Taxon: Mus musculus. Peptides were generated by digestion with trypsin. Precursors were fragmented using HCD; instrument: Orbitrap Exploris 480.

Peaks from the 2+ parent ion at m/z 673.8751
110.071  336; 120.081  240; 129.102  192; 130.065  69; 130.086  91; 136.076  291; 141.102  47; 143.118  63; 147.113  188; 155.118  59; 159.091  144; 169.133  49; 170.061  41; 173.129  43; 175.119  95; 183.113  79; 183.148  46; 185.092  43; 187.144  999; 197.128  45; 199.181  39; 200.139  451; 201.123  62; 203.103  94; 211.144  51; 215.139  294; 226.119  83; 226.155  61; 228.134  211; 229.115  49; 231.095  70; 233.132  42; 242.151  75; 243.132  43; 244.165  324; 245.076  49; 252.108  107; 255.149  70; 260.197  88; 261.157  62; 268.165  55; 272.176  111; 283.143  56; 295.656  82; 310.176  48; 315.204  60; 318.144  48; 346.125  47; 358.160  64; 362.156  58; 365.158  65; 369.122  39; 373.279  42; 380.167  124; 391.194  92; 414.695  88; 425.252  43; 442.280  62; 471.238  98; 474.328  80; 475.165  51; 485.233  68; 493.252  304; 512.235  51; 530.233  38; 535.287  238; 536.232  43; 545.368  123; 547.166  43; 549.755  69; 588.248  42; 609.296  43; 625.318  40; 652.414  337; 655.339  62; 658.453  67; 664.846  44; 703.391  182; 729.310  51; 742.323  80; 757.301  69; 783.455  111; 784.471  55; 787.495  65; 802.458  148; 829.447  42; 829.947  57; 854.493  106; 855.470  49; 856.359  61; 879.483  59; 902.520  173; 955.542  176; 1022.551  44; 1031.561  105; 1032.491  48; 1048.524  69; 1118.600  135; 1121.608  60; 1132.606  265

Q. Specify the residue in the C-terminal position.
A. It is lysine (K).

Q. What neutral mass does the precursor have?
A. 1345.736 Da = 2 × (m/z − 1.00728).

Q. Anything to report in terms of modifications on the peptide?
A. Modifications to report: none.

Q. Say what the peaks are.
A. 187.144 is a2, 215.139 is b2, 1132.606 is y10, 129.102 is y1-18, 147.113 is y1, 902.520 is y8, 545.368 is y5, 1031.561 is y9, 130.086 is y1-17, 260.197 is y2, 474.328 is y4, 658.453 is y6, 787.495 is y7, 358.160 is internal DEI, 475.165 is internal TEDE, 346.125 is internal TED, 197.128 is b2-18, 373.279 is y3

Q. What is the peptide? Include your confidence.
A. TLTEDEIATILK
Reliability: 99%
Alternative assignments: none
Likely co-fragmented peptide: NLYTAMPLPIGR, 2+, precursor 673.37. Ions: 175.119 is y1, 228.134 is b2, 391.194 is b3, 442.280 is y4, 652.414 is y6, 783.455 is y7, 854.493 is y8, 955.542 is y9, 1118.600 is y10